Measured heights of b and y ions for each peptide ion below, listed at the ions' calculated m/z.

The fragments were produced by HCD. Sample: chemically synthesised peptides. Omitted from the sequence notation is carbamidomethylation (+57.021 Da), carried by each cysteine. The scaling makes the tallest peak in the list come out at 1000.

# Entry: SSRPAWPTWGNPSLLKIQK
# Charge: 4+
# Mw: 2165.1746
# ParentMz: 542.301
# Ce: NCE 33
|No.|Ion m/z|height|ion|
|---|---|---|---|
|1|147.113|275|y(1)|
|2|275.171|85|y(2)|
|3|331.172|70|b(3)|
|4|343.174|118|b(6)++|
|5|388.255|194|y(3)|
|6|391.701|60|b(7)++|
|7|442.225|51|b(8)++|
|8|463.805|183|y(8)++|
|9|494.621|113|y(13)+++|
|10|499.262|537|b(5)|
|11|516.350|161|y(4)|
|12|549.338|117|y(10)++|
|13|629.434|251|y(5)|
|14|642.377|177|y(11)++|
|15|685.342|1000|b(6)|
|16|692.901|142|y(12)++|
|17|741.427|194|y(13)++|
|18|742.519|138|y(6)|
|19|883.442|69|b(8)|
|20|926.603|345|y(8)|
|21|1097.668|58|y(10)|

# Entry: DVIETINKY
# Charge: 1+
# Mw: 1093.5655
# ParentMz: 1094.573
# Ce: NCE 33
|No.|Ion m/z|height|ion|
|---|---|---|---|
|1|215.103|686|b(2)|
|2|310.176|435|y(2)|
|3|328.187|1000|b(3)|
|4|424.219|731|y(3)|
|5|457.229|729|b(4)|
|6|537.303|229|y(4)|
|7|558.277|893|b(5)|
|8|638.351|357|y(5)|
|9|671.361|86|b(6)|
|10|767.393|221|y(6)|
|11|785.404|45|b(7)|
|12|880.477|69|y(7)|
|13|979.546|38|y(8)|

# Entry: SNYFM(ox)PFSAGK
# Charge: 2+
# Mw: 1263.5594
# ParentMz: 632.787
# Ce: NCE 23
|No.|Ion m/z|height|ion|
|---|---|---|---|
|1|147.113|23|y(1)|
|2|202.082|722|b(2)|
|3|204.134|131|y(2)|
|4|275.171|99|y(3)|
|5|362.203|159|y(4)|
|6|365.146|459|b(3)|
|7|377.184|18|y(7)++|
|8|450.718|50|y(8)++|
|9|509.272|24|y(5)|
|10|512.214|136|b(4)|
|11|532.250|554|y(9)++|
|12|589.271|68|y(10)++|
|13|606.325|1000|y(6)|
|14|659.249|264|b(5)|
|15|753.360|527|y(7)|
|16|756.302|4|b(6)|
|17|900.428|666|y(8)|
|18|903.371|36|b(7)|
|19|990.403|26|b(8)|
|20|1061.440|32|b(9)|
|21|1063.492|366|y(9)|
|22|1118.461|8|b(10)|

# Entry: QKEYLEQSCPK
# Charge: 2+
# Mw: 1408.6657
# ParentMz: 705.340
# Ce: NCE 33
|No.|Ion m/z|height|ion|
|---|---|---|---|
|1|147.113|118|y(1)|
|2|244.166|814|y(2)|
|3|257.161|99|b(2)|
|4|386.203|259|b(3)|
|5|404.196|317|y(3)|
|6|431.210|12|y(7)++|
|7|491.228|355|y(4)|
|8|549.267|32|b(4)|
|9|619.287|393|y(5)|
|10|632.287|18|b(10)++|
|11|641.311|274|y(10)++|
|12|662.351|25|b(5)|
|13|748.329|908|y(6)|
|14|791.393|26|b(6)|
|15|861.413|714|y(7)|
|16|919.452|13|b(7)|
|17|1006.484|35|b(8)|
|18|1024.477|775|y(8)|
|19|1153.519|1000|y(9)|
|20|1166.515|17|b(9)|
|21|1263.567|14|b(10)|
|22|1281.614|33|y(10)|

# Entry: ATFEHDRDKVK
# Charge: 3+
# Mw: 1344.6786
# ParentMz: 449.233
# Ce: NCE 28
|No.|Ion m/z|height|ion|
|---|---|---|---|
|1|147.113|182|y(1)|
|2|173.092|199|b(2)|
|3|449.249|505|y(7)++|
|4|513.770|228|y(8)++|
|5|587.304|1000|y(9)++|
|6|637.828|158|y(10)++|
|7|760.431|83|y(6)|

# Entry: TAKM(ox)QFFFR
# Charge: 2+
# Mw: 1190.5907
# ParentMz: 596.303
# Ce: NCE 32
|No.|Ion m/z|height|ion|
|---|---|---|---|
|1|173.092|221|b(2)|
|2|175.119|276|y(1)|
|3|301.187|157|b(3)|
|4|322.187|198|y(2)|
|5|446.213|41|y(6)++|
|6|448.222|70|b(4)|
|7|469.256|328|y(3)|
|8|510.260|1000|y(7)++|
|9|545.779|325|y(8)++|
|10|576.281|30|b(5)|
|11|616.324|461|y(4)|
|12|723.349|27|b(6)|
|13|744.383|830|y(5)|
|14|870.418|35|b(7)|
|15|891.418|722|y(6)|
|16|1017.486|8|b(8)|
|17|1019.513|189|y(7)|
|18|1090.550|18|y(8)|

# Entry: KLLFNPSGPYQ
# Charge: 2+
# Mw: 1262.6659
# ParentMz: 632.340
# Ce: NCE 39
|No.|Ion m/z|height|ion|
|---|---|---|---|
|1|147.076|1000|y(1)|
|2|242.186|46|b(2)|
|3|308.694|8|b(5)++|
|4|310.140|245|y(2)|
|5|355.270|103|b(3)|
|6|407.193|241|y(3)|
|7|429.248|6|b(8)++|
|8|464.214|165|y(4)|
|9|477.774|7|b(9)++|
|10|502.339|127|b(4)|
|11|551.246|29|y(5)|
|12|616.382|145|b(5)|
|13|648.299|206|y(6)|
|14|713.434|12|b(6)|
|15|762.342|14|y(7)|
|16|800.466|28|b(7)|
|17|857.488|340|b(8)|
|18|954.541|11|b(9)|
|19|1117.604|35|b(10)|